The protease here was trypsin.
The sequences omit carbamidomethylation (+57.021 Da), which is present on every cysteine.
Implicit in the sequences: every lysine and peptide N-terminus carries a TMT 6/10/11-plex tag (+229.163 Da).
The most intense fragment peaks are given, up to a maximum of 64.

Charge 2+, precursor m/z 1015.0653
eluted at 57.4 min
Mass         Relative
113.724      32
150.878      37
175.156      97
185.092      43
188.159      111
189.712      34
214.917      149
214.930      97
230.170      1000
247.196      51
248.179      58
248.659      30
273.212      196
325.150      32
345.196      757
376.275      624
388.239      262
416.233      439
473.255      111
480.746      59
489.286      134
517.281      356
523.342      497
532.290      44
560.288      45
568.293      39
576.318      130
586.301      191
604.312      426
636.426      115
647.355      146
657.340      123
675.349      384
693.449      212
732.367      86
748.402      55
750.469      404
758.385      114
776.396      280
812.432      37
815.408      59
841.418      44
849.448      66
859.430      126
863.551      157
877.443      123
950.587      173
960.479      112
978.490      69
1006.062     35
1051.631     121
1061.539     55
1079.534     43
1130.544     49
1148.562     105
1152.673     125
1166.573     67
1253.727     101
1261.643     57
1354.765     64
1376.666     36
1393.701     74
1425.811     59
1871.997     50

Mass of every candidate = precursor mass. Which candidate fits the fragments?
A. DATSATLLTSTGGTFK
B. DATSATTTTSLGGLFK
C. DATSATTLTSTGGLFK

B, which is DATSATTTTSLGGLFK. The counts of b and y ions that match are 11 for A, 23 for B and 17 for C.

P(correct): 99%
Fragment matches:
intact tag: 230.170
b1: 345.196
y1: 376.275
y2: 523.342
b2: 416.233
b4: 604.312
y5: 750.469
b5: 675.349
b3: 517.281
b6: 776.396
a2: 388.239
y4: 693.449
b4-H2O: 586.301
y7: 950.587
y6: 863.551
a5: 647.355
a3: 489.286
a4: 576.318
b7-H2O: 859.430
y9: 1152.673
b7: 877.443
b5-H2O: 657.340
y8: 1051.631
y3: 636.426
b6-H2O: 758.385
b8-H2O: 960.479
b10-H2O: 1148.562
y10: 1253.727
b13: 1393.701
b8: 978.490
b10: 1166.573
a7: 849.448
y11: 1354.765
y12: 1425.811
b11-H2O: 1261.643
a6: 748.402
b9: 1079.534
precursor-H2O++: 1006.062